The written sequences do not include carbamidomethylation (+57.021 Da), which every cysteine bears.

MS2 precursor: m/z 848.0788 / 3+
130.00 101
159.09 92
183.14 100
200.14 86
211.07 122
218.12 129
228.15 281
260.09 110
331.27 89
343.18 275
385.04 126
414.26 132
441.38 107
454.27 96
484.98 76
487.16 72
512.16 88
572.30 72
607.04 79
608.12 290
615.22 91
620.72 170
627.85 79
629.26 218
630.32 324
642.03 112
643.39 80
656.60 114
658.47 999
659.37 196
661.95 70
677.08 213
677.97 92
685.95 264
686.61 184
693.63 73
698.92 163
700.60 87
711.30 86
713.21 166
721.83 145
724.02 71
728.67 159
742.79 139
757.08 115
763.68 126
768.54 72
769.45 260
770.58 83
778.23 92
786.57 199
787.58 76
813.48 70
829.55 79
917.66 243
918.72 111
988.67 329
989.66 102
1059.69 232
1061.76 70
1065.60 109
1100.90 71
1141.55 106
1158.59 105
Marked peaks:
- 218.12: y2
- 658.47: y6
- 786.57: y7
- 917.66: y8
- 988.67: y9
- 1059.69: y10
- 1100.90: y19^2
- 228.15: b2
- 343.18: b3
- 414.26: b4
- 685.95: b11^2
- 742.79: b12^2
- 778.23: b13^2
- 813.48: b14^2
- 768.54: y7-H2O
- 454.27: b5-NH3
- 677.08: b11-H2O^2
- 200.14: a2 or y2-H2O
- 159.09: W immonium
- 659.37: y6+i
- 787.58: y7+i
- 918.72: y8+i
- 989.66: y9+i
Rank 1: LNDAGVWHYWQIAAMQPEDVAK, probability 0.99
PTMs: none
Chemical formula: C116H168N30O33S
Calculated monoisotopic mass: 2541.2111 Da
Precursor error: +1.4 ppm
Intensity explained: 48%
Cleavages seen: 10 of 21
Protein: Small ribosomal subunit protein uS2 (rpsB, A9W4G3)
Protein positions: 305-326
Taxon: Methylorubrum extorquens
Residues the ladder does not order: L1-N2, G5-Q11, P17-V20, A21-K22

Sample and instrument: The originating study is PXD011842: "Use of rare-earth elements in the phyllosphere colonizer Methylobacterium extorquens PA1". Material from Methylorubrum extorquens PA1 was analysed. Protein digestion was performed with trypsin. Spectra were recorded on Orbitrap Fusion using HCD fragmentation. Fragments were measured at unit resolution, so match them within 0.5 m/z.